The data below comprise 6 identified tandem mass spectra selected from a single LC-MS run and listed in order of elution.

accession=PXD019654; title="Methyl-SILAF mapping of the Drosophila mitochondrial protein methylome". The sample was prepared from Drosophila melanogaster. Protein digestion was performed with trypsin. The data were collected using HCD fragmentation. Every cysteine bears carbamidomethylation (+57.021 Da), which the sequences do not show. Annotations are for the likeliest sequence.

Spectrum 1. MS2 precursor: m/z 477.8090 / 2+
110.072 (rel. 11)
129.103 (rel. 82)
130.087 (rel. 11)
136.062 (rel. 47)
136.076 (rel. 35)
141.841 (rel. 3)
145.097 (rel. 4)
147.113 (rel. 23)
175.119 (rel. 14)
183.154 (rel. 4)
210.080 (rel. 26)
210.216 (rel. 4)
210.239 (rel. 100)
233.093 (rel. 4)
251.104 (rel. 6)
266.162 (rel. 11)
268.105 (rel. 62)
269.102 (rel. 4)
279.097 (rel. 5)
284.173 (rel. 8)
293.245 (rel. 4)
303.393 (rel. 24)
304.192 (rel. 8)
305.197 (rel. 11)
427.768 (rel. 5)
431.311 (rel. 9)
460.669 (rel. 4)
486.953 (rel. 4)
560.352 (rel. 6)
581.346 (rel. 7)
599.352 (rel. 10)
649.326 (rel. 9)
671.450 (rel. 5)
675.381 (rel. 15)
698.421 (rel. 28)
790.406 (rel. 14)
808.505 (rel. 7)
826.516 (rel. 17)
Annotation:
| m/z | ion |
|---|---|
| 147.113 | y1 +K |
| 284.173 | y2 +H |
| 599.352 | y5 +TTI |
| 698.421 | y6 +V |
| 826.516 | y7 +K |
| 671.450 | b6 |
| 808.505 | b7 +H |
| 129.103 | y1-H2O |
| 130.087 | y1-NH3 |
| 266.162 | y2-H2O |
| 581.346 | y5-H2O |
| 110.072 | Imm-H |
Proposed sequence: KKVTTIHK
How sure: 99%
Other possibilities: none found
Modified residues: none
Molecular formula: C43H79N13O11
Share of listed intensity explained: 34%
Source protein: Isocitrate dehydrogenase (NAD(+)) 3 non-catalytic subunit gamma, isoform A (Idh3g, Q8MT18)
Protein's organism: Drosophila melanogaster
Observed mass: 953.603 Da
Order taken from the database: T4-I6
Probably co-isolated: YDDEKKR (2+), giving y1 175.119, b2 279.097, y3 431.311, y4 560.352, y5 675.381, y6 790.406

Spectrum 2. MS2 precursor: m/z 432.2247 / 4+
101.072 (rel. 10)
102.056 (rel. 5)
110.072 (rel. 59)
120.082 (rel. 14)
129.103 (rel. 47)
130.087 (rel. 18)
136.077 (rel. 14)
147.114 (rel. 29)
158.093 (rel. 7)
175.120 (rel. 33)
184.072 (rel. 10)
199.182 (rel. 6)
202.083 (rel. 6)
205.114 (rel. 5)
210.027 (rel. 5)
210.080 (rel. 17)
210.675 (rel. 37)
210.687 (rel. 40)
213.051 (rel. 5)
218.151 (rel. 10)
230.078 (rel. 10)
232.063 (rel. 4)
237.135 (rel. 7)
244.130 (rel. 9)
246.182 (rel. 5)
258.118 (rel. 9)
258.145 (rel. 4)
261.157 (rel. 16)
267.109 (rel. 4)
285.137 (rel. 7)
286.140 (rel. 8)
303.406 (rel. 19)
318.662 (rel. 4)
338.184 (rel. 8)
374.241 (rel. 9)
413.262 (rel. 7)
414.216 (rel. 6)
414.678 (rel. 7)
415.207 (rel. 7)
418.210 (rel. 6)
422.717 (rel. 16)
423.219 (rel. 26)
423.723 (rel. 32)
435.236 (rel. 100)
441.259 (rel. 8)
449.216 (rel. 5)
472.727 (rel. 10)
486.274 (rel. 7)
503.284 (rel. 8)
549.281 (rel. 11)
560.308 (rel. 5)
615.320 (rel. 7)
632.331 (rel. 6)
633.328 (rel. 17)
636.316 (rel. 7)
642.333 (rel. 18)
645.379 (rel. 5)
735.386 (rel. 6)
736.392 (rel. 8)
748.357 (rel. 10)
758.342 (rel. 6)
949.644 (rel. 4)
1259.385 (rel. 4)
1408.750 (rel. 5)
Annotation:
| m/z | ion |
|---|---|
| 147.114 | y1 +K |
| 246.182 | y2 +V |
| 645.379 | y5 +YVH |
| 441.259 | b4 |
| 472.727 | b9++ |
| 129.103 | y1-H2O |
| 130.087 | y1-NH3 |
| 560.308 | b5-H2O |
| 413.262 | a4 |
| 110.072 | Imm-H |
| 136.077 | Imm-Y |
Proposed sequence: RVNAHGHGDHYVHVK
How sure: 90%
Other possibilities: none found
Modified residues: none
Molecular formula: C75H112N28O20
Share of listed intensity explained: 24%
Observed mass: 1724.870 Da
Order taken from the database: R1-A4, H5-D9, Y11-H13

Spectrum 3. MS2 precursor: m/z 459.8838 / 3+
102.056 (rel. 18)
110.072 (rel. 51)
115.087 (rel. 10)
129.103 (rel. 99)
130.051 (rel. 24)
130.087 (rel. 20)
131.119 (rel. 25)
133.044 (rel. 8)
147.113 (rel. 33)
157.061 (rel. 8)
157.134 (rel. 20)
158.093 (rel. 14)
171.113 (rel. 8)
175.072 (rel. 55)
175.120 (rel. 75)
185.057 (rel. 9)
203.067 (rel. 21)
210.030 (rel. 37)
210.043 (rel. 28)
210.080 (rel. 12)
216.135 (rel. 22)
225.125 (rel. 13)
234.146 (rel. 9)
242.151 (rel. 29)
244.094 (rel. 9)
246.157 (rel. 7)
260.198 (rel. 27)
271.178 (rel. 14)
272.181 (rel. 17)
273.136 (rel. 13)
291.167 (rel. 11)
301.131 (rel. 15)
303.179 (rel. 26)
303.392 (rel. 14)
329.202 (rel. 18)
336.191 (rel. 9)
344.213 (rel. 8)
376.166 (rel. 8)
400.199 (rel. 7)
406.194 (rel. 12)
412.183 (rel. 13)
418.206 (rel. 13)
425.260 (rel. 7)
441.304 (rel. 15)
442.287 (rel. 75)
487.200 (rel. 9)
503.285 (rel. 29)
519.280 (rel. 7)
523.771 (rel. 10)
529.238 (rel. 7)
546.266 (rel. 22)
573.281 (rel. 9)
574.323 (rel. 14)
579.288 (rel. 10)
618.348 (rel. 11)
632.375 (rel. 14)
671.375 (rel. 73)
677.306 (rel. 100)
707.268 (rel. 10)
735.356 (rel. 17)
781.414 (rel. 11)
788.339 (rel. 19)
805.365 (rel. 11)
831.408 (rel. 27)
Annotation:
| m/z | ion |
|---|---|
| 147.113 | y1 +K |
| 260.198 | y2 +L |
| 503.285 | y4 +NE |
| 574.323 | y5 +A |
| 671.375 | y6 +P |
| 336.191 | y6++ |
| 831.408 | y7 +C |
| 523.771 | y9++ +SK |
| 203.067 | b2 +DS |
| 707.268 | b6 |
| 129.103 | y1-H2O |
| 130.087 | y1-NH3 |
| 579.288 | y10-H2O++ |
| 185.057 | b2-H2O |
| 175.072 | a2 |
| 376.166 | int(SKC) |
| 412.183 | int(PANE) |
| 102.056 | Imm-E |
| 133.044 | Imm-C(cam) |
Proposed sequence: DSESKCPANELK
How sure: 99%
Other possibilities: none found
Modified residues: only the fixed ones
Molecular formula: C55H92N16O23S
Share of listed intensity explained: 35%
Source protein: Probable cytochrome P450 12a4, mitochondrial (Cyp12a4, Q9VE00)
Protein's organism: Drosophila melanogaster
Observed mass: 1376.630 Da
Order taken from the database: D1-S2, S4-K5, N9-E10
Probably co-isolated: IQMQDAGR (2+), giving y1 175.120, b2 242.151, y3 303.179, y4 418.206, y5 546.266, y6 677.306, y7 805.365

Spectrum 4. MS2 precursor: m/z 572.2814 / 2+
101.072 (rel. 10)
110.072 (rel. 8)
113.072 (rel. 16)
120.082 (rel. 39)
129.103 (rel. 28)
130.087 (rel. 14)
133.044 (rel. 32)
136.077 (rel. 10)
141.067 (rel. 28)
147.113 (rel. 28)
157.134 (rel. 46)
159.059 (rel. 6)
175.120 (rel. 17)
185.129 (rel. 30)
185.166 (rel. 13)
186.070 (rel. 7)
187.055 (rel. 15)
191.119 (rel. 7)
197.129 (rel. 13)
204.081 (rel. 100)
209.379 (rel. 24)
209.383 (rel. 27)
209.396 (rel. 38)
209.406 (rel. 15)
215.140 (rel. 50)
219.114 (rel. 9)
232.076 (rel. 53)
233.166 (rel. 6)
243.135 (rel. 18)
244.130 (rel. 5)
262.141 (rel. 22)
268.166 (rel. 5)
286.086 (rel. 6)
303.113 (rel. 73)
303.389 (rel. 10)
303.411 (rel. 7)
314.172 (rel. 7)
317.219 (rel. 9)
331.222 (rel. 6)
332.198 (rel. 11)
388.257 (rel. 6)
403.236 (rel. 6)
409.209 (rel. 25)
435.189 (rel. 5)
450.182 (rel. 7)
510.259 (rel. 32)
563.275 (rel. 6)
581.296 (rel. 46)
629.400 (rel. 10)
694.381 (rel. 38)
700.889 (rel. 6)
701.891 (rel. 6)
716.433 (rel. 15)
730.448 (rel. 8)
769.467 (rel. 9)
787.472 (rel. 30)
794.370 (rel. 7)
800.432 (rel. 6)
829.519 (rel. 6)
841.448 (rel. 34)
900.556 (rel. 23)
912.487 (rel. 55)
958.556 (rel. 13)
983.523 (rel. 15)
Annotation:
| m/z | ion |
|---|---|
| 147.113 | y1 +K |
| 262.141 | y2 +D |
| 409.209 | y3 +F |
| 510.259 | y4 +T |
| 581.296 | y5 +A |
| 694.381 | y6 +I |
| 841.448 | y7 +F |
| 912.487 | y8 +A |
| 983.523 | y9 +A |
| 232.076 | b2 +CA |
| 303.113 | b3 +A |
| 450.182 | b4 +F |
| 129.103 | y1-H2O |
| 130.087 | y1-NH3 |
| 244.130 | y2-H2O |
| 133.044 | a1 |
| 204.081 | a2 |
| 191.119 | int(AF-CO) |
| 219.114 | int(AF) |
| 332.198 | int(AFI) |
| 403.236 | int(AAFI) |
| 435.189 | int(ATFD) |
| 120.082 | Imm-F |
Proposed sequence: CAAFIATFDK
How sure: 99%
Other possibilities: none found
Modified residues: only the fixed ones
Molecular formula: C52H78N12O15S
Share of listed intensity explained: 53%
Observed mass: 1142.548 Da
Order taken from the database: none
Probably co-isolated: AIELSAQLAVK (2+), giving b2 185.129, b3 314.172, y3 317.219, y6 629.400, y7 716.433, y8 829.519, y9 958.556

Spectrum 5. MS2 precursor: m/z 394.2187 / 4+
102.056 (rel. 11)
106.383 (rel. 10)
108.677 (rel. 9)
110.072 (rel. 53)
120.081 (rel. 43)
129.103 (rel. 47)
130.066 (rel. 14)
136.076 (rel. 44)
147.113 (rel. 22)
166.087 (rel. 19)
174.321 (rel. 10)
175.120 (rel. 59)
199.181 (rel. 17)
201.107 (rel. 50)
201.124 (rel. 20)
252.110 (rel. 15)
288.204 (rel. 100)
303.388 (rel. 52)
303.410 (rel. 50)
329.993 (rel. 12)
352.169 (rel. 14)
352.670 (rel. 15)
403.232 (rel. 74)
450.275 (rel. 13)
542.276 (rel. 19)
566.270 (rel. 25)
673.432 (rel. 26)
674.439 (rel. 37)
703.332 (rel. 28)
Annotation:
| m/z | ion |
|---|---|
| 175.120 | y1 +R |
| 288.204 | y2 +L |
| 403.232 | y3 +D |
| 252.110 | b2 +NH |
| 566.270 | b5 +SNI |
| 703.332 | b6 +H |
| 352.169 | b6++ |
| 102.056 | Imm-E |
| 110.072 | Imm-H |
Proposed sequence: NHSNIHILEIDLR
How sure: 99%
Other possibilities: none found
Modified residues: none
Molecular formula: C68H112N22O21
Share of listed intensity explained: 42%
Source protein: LD36273p (sni, Q9W3H4)
Protein's organism: Drosophila melanogaster
Observed mass: 1572.846 Da
Order taken from the database: N1-H2, S3-I5, I7-I10

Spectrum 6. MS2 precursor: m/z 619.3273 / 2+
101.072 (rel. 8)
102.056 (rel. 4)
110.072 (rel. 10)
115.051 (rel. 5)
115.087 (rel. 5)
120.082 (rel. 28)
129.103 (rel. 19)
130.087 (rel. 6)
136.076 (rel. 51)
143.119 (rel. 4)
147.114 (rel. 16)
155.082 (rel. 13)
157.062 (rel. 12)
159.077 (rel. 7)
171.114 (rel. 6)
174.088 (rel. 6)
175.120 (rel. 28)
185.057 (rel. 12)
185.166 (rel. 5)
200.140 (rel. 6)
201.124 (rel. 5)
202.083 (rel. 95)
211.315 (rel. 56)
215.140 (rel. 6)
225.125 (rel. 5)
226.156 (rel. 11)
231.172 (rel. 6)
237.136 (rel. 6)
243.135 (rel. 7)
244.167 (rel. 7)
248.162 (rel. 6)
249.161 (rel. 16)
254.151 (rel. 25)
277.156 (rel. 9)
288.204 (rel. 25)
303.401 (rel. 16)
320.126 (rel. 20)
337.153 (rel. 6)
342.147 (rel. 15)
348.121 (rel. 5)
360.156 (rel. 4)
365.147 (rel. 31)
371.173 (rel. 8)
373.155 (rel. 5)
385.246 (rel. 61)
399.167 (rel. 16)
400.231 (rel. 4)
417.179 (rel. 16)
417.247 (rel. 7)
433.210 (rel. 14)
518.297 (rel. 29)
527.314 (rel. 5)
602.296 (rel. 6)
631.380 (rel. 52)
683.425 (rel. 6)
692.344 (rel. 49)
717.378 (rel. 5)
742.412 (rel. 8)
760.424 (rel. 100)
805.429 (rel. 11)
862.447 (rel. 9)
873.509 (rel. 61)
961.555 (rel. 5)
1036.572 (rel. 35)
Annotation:
| m/z | ion |
|---|---|
| 175.120 | y1 +R |
| 288.204 | y2 +L |
| 417.247 | y3 +E |
| 518.297 | y4 +T |
| 631.380 | y5 +L |
| 760.424 | y6 +E |
| 873.509 | y7 +L |
| 1036.572 | y8 +Y |
| 202.083 | b2 +SN |
| 365.147 | b3 +Y |
| 742.412 | y6-H2O |
| 185.057 | b2-NH3 |
| 348.121 | b3-NH3 |
| 174.088 | a2 |
| 337.153 | a3 |
| 215.140 | int(LT) |
| 225.125 | int(LE-H2O) |
| 243.135 | int(LE) |
| 249.161 | int(YL-CO) |
| 277.156 | int(YL) |
| 102.056 | Imm-E |
| 136.076 | Imm-Y |
Proposed sequence: SNYLELTELR
How sure: 99%
Other possibilities: none found
Modified residues: none
Molecular formula: C54H88N14O19
Share of listed intensity explained: 52%
Source protein: V-type proton ATPase subunit a (Vha100-2, Q9VE75)
Protein's organism: Drosophila melanogaster
Observed mass: 1236.640 Da
Order taken from the database: S1-N2